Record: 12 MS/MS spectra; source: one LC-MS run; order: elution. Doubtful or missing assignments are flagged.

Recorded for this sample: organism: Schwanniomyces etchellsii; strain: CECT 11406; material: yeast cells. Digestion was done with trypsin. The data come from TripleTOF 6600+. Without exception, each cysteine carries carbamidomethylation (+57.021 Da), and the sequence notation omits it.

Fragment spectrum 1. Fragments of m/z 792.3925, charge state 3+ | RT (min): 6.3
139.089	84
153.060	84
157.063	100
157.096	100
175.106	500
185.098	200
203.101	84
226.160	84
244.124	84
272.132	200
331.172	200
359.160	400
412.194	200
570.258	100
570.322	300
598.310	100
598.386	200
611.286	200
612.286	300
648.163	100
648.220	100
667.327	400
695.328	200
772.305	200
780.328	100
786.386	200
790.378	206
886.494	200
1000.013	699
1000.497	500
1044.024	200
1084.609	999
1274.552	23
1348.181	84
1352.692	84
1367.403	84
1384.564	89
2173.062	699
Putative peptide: TTSSPSTQPTSSEPTTSTPKPQK [low, 60%]
Precursor neutral mass: 2374.156 Da
Explained peaks: 1084.609 (y10) | 1000.013 (y19++) | 2173.062 (y21) | 175.106 (a2) | 359.160 (b4-H2O) | 786.386 (parent-H2O+++) | 886.494 (y8) | 598.310 (y11-H2O++) | 203.101 (b2) | 1274.552 (b13-NH3)

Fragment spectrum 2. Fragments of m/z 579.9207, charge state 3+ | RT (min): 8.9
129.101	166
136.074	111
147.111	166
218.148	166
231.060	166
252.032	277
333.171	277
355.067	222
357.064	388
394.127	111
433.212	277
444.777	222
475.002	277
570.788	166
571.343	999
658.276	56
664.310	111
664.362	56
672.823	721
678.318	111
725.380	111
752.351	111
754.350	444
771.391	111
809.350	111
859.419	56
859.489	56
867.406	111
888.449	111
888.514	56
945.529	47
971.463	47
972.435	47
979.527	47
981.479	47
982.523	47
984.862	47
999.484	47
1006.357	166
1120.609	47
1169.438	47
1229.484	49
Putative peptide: DDYPERDDENWRK [moderate, 80%]
Precursor neutral mass: 1736.740 Da
Explained peaks: 672.823 (y10++) | 754.350 (y11++) | 129.101 (y1-H2O) | 147.111 (y1) | 231.060 (b2) | 1006.357 (b8) | 394.127 (b3) | 136.074 (immonium Y) | 664.310 (y10-NH3++)

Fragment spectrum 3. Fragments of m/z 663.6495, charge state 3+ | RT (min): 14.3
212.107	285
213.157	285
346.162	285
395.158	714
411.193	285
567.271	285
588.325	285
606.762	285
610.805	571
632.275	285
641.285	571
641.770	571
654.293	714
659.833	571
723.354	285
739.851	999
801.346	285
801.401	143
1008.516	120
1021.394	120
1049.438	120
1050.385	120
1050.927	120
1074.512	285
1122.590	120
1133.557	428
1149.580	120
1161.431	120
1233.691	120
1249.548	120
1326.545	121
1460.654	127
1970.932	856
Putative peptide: QPDAVCGKPNQAMMNSIK [low, 60%]
Precursor neutral mass: 1987.927 Da
Explained peaks: 739.851 (y13++) | 395.158 (b4-NH3) | 659.833 (y12++) | 1133.557 (y10) | 567.271 (y10++) | 723.354 (y6) | 1249.548 (b12-NH3)

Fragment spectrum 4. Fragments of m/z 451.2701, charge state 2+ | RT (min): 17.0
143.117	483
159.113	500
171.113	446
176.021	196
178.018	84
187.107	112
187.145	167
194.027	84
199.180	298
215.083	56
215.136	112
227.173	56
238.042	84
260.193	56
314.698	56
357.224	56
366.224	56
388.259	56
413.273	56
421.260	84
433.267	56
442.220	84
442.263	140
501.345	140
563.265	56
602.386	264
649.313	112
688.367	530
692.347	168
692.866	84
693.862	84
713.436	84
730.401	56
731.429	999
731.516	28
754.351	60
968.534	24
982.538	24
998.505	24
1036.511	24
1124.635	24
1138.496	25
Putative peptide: GIETLQLK [moderate, 75%]
Precursor neutral mass: 900.526 Da
Explained peaks: 731.429 (y6) | 143.117 (a2) | 171.113 (b2) | 602.386 (y5) | 442.263 (parent-H2O++) | 501.345 (y4) | 260.193 (y2) | 366.224 (y6++) | 388.259 (y3)

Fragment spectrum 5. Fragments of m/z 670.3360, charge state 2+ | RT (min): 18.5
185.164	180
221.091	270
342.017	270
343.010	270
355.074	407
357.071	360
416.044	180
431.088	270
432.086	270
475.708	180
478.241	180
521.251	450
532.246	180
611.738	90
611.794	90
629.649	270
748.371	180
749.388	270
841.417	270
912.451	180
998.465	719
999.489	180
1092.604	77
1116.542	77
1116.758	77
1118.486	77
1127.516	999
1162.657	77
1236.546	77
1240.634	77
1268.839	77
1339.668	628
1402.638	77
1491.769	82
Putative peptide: VIESYNLMSQR [moderate, 80%]
Precursor neutral mass: 1338.657 Da
Explained peaks: 1127.516 (y9) | 998.465 (y8) | 1339.668 (parent) | 521.251 (y4) | 185.164 (a2) | 748.371 (y6) | 611.794 (y10-H2O++)

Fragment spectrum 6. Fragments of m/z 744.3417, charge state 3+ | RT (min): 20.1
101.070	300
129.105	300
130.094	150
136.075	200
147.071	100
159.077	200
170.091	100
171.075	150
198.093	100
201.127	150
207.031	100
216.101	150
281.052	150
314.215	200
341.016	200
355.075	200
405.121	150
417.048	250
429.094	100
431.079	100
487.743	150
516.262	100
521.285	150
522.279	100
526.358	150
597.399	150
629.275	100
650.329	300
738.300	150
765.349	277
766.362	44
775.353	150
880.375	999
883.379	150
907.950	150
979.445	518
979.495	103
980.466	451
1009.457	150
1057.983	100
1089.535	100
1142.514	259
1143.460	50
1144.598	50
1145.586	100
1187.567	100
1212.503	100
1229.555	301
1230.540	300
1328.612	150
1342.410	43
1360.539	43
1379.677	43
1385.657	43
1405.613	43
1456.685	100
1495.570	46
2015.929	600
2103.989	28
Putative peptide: unidentified
Precursor neutral mass: 2230.003 Da

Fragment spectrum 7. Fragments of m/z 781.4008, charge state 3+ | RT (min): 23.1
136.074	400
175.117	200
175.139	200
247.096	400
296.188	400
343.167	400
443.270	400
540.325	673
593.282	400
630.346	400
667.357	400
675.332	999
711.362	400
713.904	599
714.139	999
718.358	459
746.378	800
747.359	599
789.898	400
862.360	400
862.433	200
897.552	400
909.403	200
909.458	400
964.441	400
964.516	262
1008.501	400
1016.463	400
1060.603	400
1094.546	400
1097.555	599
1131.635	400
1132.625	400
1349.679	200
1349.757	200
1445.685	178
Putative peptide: no peptide assigned
Precursor neutral mass: 2341.181 Da

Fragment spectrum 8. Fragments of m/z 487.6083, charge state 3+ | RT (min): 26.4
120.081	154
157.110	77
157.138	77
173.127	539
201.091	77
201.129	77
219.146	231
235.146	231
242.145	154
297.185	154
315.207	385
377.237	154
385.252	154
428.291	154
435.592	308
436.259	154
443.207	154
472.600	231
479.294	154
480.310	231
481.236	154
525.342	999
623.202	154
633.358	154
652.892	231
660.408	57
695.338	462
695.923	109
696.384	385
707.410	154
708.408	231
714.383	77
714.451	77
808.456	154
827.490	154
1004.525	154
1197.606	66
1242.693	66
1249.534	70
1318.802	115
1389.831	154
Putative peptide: FVYVDALQPLPAK [very low, 35%]
Precursor neutral mass: 1459.803 Da
Explained peaks: 525.342 (y5) | 695.338 (b6) | 315.207 (y3) | 219.146 (a2) | 120.081 (immonium F) | 428.291 (y4) | 436.259 (int(QPLP))

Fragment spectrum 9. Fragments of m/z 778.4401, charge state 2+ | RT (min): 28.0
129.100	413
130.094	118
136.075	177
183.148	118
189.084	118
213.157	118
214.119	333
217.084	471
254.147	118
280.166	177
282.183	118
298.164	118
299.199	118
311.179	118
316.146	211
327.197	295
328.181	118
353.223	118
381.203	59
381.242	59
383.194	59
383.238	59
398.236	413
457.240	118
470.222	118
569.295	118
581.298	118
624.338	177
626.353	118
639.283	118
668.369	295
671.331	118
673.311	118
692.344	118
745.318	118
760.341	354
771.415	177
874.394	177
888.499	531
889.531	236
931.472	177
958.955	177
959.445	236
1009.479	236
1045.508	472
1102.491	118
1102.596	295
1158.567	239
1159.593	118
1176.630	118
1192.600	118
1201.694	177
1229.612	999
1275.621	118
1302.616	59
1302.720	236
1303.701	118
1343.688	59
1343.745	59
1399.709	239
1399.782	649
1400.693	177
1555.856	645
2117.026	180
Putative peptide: no reliable match
Precursor neutral mass: 1554.866 Da

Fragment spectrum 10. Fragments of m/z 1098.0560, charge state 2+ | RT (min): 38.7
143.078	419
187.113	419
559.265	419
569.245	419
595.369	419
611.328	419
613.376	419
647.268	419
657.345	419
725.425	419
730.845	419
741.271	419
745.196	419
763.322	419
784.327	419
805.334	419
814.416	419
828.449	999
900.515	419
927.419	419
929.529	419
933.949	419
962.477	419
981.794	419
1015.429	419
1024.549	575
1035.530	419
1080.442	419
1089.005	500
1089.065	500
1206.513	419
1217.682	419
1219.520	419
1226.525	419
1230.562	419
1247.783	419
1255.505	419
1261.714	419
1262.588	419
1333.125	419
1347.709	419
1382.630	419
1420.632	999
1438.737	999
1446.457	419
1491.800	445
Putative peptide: not identified
Precursor neutral mass: 2194.097 Da

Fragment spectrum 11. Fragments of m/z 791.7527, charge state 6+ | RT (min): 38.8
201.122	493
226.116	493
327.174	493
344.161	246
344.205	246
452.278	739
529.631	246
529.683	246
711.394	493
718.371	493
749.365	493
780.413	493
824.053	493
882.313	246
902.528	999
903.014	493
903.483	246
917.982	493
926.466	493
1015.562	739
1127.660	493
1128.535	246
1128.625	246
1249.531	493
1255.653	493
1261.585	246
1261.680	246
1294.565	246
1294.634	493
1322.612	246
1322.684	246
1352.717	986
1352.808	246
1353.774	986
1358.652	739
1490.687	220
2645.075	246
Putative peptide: unassigned
Precursor neutral mass: 4744.473 Da

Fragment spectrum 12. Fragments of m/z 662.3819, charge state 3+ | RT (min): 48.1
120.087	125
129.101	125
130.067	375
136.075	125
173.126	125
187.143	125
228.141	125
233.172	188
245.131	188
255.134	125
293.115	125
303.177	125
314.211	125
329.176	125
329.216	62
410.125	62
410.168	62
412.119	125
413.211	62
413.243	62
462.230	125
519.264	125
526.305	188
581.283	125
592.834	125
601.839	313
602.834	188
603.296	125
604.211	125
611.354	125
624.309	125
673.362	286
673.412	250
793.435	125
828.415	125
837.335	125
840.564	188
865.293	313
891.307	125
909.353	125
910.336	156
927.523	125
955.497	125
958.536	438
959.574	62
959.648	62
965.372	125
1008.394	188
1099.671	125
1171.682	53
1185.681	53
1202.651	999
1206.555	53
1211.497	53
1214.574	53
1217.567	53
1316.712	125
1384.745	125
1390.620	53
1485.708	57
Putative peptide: unassigned
Precursor neutral mass: 1984.124 Da